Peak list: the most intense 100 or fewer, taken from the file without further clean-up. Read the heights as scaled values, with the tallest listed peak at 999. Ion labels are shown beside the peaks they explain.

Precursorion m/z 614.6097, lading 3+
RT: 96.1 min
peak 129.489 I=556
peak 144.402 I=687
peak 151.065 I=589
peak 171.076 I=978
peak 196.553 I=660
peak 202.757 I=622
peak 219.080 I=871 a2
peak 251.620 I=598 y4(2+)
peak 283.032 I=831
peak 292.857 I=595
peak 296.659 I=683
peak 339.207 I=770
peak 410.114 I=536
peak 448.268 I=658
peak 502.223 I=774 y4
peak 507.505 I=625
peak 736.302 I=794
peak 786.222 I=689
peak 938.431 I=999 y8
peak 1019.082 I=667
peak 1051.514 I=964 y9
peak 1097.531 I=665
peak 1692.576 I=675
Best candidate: DMAQDMVIGELHPDDR
P(correct): 60%
Close rivals: n/a
Observed mass: 1840.807 Da

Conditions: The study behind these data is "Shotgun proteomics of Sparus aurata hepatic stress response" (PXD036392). Sample organism: Sparus aurata. Recorded for this sample: material: liver; trial: net handling; time: 45 days. Digest: trypsin. The spectra were recorded on Q Exactive.